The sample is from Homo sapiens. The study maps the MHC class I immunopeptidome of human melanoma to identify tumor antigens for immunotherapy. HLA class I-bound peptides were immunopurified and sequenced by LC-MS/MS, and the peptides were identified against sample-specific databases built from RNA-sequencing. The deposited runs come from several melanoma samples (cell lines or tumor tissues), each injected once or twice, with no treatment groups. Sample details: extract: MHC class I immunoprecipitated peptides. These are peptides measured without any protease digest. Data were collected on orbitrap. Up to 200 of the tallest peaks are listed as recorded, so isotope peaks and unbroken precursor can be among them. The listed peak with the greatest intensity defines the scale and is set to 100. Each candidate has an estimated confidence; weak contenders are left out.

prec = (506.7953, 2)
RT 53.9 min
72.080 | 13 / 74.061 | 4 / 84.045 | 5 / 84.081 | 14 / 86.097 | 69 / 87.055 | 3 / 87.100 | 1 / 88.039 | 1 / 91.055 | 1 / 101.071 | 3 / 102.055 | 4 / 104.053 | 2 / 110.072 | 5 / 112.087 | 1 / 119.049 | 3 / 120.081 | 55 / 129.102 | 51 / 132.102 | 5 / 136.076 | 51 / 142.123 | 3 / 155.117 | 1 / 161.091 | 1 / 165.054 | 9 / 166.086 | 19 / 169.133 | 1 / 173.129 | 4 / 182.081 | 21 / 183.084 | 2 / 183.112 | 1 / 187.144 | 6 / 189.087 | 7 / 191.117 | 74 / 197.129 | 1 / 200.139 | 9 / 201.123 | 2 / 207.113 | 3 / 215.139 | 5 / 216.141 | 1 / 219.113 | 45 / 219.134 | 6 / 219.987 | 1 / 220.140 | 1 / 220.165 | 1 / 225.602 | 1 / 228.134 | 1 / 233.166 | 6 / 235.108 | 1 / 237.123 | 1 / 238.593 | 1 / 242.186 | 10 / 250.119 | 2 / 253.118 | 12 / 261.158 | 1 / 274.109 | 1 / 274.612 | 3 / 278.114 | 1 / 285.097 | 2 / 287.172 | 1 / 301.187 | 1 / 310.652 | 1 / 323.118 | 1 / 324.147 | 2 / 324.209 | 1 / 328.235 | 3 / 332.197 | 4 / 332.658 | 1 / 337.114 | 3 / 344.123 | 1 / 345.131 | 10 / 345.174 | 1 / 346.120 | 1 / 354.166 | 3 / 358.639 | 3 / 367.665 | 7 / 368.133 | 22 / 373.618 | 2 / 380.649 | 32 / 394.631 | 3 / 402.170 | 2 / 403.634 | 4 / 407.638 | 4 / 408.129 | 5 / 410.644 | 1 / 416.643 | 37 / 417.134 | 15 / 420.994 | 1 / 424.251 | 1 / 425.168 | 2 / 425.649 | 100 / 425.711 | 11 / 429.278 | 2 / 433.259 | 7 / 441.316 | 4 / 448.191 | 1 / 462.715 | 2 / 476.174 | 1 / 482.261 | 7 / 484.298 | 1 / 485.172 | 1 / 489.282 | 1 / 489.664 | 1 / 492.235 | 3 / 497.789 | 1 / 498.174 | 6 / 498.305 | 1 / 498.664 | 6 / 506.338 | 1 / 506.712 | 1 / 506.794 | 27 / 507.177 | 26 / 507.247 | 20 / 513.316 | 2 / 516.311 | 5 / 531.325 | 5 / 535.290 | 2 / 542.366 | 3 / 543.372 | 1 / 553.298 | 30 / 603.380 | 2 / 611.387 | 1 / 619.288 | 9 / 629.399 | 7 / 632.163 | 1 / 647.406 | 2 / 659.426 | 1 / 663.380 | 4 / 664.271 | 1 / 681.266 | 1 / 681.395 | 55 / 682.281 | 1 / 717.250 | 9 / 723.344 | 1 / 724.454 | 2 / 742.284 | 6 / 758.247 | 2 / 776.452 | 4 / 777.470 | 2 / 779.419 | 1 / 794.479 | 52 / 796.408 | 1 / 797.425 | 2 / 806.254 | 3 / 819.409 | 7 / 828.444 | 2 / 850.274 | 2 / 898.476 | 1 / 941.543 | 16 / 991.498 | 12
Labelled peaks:
ion	m/z
y(1)	166.086
y(2)	253.118
y(3)	354.166
y(4)	482.261
y(5)	553.298
y(6)	681.395
y(7)	794.479
y(8)	941.543
b(2)	219.113
b(3)	332.197
b(5)	531.325
b(6)	659.426
b(8)++	424.251
y(2)-H2O	235.108
y(5)-H2O	535.290
y(6)-H2O	663.380
b(5)-H2O	513.316
a(2)	191.117
p-H2O++	497.789
p++	506.794
int. TS-CO	161.091
int. TS	189.087
int. KA	200.139
int. FL-CO	233.166
int. LK	242.186
int. FL	261.158
int. AKT	301.187
int. KAK	328.235
int. KAKT	429.278
int. LKAK	441.316
imm. T	74.061
imm. K-NH3	84.081
imm. L/I	86.097
imm. F	120.081
imm. L/I 13C	87.100
Leading candidate: AFLKAKTSF, 99%
Modified residues: none
Molecular formula: C49H77N11O12
Calculated monoisotopic mass: 1011.5753 Da
Mass error: +0.7 ppm
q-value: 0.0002
Neutral mass: 1011.576 Da